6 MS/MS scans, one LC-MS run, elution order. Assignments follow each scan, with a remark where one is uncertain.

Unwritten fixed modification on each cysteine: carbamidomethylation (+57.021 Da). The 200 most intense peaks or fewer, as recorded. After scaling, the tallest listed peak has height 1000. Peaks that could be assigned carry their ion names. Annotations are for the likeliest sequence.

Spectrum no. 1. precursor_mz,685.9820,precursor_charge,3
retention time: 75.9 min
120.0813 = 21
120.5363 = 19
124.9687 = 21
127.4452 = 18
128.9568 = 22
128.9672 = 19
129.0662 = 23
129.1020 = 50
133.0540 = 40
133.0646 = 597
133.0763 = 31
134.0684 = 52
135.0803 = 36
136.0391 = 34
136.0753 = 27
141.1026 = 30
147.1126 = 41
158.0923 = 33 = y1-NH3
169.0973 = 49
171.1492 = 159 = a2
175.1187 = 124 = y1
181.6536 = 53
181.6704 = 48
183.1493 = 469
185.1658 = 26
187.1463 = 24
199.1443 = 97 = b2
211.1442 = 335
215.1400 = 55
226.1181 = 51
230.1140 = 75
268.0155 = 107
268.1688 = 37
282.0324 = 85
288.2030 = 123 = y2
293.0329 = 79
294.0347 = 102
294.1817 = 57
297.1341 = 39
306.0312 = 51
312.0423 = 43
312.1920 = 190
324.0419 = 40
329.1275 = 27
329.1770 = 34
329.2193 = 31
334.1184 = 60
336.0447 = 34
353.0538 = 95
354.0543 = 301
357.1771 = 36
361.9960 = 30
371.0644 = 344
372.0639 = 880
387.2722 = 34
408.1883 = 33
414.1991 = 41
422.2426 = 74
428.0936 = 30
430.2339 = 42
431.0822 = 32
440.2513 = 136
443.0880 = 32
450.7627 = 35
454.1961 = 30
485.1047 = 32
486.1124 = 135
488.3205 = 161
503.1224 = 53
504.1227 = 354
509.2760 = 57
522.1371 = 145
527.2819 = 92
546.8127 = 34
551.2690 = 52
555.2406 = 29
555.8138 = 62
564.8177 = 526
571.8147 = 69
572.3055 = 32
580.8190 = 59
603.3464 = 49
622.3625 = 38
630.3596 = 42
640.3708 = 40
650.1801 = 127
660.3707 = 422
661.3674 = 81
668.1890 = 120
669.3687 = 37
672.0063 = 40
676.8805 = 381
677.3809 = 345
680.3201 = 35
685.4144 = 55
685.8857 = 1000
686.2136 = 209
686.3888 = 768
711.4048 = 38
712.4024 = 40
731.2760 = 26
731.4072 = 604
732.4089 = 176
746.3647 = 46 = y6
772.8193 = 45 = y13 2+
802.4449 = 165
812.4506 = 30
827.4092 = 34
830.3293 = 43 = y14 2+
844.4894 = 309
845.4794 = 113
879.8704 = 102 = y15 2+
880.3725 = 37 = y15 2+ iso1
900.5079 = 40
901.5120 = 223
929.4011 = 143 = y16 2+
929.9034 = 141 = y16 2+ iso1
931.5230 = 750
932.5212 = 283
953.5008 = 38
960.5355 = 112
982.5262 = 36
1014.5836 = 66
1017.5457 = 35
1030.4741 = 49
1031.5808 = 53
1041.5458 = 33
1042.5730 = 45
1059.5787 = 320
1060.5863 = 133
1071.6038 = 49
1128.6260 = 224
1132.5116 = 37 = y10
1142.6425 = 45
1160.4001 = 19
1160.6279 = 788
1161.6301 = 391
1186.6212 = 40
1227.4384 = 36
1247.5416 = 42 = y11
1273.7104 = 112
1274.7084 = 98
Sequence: VVVVDCHDN(deam)GDVDLDDLR
Assignment confidence: 0.75

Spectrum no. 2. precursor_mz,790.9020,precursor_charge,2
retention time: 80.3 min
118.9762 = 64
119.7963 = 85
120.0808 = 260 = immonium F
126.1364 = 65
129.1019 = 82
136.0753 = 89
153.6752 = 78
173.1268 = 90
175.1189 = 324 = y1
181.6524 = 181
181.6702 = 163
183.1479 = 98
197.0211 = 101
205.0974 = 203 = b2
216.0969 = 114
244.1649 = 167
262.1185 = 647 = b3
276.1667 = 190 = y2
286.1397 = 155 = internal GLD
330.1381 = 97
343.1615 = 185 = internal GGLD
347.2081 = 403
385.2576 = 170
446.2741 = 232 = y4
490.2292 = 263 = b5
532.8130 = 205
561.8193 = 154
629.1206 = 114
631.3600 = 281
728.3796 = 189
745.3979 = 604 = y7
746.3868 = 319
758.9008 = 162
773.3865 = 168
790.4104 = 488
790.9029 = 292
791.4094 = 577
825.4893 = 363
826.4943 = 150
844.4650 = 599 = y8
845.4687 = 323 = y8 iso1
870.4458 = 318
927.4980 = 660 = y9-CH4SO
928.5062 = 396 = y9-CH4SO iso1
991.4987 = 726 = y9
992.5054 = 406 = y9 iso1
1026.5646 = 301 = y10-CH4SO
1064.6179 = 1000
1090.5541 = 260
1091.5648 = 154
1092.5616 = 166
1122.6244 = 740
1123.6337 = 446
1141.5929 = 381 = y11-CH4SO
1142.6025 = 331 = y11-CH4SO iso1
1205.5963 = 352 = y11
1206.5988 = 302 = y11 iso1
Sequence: FGGLDVM(ox)VNNAGITR as its M+1 isotope
Assignment confidence: 0.99
Share of listed intensity explained: 48% | Residues whose order the peaks leave open: F1-G2, N9-A11, G12-I13

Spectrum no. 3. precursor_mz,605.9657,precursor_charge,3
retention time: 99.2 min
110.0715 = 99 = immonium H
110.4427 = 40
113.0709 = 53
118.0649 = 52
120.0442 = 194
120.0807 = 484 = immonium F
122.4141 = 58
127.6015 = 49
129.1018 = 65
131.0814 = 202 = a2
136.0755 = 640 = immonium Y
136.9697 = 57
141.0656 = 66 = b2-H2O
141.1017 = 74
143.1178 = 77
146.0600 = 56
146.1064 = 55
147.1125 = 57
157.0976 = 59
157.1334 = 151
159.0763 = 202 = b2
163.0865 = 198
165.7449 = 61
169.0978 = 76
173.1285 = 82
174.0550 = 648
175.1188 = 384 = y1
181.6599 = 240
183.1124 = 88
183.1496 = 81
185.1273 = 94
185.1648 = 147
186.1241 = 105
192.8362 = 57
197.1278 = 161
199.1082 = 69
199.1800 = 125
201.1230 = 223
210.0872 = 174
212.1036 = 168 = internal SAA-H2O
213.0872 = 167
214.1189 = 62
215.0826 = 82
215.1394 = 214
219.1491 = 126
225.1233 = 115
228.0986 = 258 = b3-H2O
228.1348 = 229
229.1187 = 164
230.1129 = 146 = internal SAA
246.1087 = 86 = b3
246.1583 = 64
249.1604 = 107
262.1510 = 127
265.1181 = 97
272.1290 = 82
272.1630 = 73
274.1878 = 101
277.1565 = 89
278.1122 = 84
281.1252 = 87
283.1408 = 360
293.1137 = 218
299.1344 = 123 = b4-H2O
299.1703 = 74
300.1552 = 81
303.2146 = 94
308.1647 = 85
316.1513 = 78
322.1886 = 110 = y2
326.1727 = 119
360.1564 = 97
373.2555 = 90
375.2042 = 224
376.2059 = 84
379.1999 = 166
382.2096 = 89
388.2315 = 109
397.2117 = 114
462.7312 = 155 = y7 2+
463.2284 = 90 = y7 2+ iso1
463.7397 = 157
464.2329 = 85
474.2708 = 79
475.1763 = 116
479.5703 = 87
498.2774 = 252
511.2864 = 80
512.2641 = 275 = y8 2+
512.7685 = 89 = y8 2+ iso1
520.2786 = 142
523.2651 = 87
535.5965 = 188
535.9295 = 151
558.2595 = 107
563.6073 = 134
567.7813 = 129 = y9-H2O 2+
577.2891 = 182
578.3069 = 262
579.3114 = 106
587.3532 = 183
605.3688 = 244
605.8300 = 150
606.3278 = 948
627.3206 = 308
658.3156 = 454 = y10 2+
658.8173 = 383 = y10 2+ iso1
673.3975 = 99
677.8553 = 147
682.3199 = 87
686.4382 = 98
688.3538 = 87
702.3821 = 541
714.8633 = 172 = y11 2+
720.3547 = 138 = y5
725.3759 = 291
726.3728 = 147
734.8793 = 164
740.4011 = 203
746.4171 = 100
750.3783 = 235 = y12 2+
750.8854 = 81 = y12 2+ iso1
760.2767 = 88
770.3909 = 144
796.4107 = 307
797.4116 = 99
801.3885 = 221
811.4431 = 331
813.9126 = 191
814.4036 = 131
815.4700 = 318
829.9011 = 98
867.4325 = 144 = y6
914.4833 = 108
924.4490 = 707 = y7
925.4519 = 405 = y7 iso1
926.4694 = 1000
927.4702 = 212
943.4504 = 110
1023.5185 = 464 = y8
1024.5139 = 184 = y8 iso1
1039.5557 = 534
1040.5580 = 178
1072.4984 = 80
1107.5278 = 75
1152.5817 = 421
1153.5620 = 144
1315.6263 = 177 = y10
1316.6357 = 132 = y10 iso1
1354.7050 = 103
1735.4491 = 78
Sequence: ASSAALYEVGFNHFFR
Assignment confidence: 0.99
Share of listed intensity explained: 28% | Residues whose order the peaks leave open: A1-S2, Y7-E8, N12-F14

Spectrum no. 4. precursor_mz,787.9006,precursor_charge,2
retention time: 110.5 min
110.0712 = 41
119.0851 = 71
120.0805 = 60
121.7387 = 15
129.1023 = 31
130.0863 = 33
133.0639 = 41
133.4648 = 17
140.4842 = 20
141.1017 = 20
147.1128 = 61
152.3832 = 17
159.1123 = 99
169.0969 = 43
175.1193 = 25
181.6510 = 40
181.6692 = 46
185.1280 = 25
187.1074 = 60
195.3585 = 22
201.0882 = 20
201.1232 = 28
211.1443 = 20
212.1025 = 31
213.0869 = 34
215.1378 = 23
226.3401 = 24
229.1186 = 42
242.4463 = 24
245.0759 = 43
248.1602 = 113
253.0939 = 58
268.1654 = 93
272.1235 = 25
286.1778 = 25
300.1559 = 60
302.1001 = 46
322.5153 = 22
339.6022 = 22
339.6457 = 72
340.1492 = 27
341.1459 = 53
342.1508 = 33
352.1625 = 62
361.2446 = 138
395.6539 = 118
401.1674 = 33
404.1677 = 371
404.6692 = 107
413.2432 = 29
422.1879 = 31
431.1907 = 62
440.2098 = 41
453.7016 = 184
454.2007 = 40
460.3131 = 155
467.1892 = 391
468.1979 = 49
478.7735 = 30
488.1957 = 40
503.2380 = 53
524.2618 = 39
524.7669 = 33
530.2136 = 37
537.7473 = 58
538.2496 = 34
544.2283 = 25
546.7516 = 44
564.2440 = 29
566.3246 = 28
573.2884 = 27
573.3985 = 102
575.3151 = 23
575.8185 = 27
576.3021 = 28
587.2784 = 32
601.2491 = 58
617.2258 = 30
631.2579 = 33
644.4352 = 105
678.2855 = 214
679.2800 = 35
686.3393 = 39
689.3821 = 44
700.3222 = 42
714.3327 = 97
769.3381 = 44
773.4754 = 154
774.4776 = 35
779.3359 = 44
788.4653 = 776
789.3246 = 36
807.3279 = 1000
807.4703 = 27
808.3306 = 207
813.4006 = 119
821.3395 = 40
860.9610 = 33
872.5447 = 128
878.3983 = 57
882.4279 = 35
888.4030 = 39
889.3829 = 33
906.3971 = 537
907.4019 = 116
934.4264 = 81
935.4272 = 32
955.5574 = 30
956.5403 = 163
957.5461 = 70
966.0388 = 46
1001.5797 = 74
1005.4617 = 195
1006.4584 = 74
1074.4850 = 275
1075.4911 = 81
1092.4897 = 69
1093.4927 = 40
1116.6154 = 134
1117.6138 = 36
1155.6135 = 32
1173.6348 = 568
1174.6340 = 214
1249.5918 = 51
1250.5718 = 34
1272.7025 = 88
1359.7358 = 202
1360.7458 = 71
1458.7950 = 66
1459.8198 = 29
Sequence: no peptide assigned

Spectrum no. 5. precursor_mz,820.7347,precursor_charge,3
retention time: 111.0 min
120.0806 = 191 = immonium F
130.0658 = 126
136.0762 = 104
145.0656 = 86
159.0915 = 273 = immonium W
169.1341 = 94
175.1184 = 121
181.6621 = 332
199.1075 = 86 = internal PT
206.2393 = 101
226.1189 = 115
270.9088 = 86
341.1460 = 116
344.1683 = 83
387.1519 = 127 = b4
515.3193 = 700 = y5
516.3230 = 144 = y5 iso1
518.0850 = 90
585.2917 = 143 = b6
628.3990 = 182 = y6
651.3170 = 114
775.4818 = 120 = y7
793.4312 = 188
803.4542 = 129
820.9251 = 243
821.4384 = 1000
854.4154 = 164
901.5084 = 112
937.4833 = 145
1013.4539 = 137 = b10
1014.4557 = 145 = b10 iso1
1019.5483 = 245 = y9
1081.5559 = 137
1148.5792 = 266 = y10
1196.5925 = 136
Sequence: N(deam)AAEVVNDQAWIEDEFIPTVAK
Assignment confidence: 0.85
Share of listed intensity explained: 42% | Residues whose order the peaks leave open: N1-E4, N7-A10, W11-I12, D14-E15, P18-K22

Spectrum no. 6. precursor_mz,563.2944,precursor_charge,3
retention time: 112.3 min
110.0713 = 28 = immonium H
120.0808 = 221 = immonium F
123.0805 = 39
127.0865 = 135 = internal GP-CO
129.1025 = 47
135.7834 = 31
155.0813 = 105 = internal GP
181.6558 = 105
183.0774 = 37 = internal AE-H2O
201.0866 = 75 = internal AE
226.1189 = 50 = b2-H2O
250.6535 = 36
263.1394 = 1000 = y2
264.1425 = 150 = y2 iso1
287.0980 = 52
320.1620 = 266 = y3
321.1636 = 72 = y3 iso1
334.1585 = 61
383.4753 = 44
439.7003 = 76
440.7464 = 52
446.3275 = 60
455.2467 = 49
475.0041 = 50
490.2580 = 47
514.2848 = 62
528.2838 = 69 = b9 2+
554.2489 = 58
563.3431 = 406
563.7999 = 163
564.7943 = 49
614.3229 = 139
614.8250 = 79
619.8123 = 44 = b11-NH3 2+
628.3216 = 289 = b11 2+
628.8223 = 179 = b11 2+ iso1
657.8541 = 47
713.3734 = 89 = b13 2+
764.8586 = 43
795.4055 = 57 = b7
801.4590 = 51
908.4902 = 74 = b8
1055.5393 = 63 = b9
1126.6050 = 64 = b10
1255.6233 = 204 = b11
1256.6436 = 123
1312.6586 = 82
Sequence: DKDVVHTLFAEIGPF
Assignment confidence: 0.98
Share of listed intensity explained: 61% | Residues whose order the peaks leave open: D1-T7, P14-F15

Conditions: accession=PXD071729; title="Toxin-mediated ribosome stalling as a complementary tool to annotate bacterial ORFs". The sample is from Mycobacterium tuberculosis H37Rv. Proteins were proteolysed with trypsin. MS used: Orbitrap Eclipse.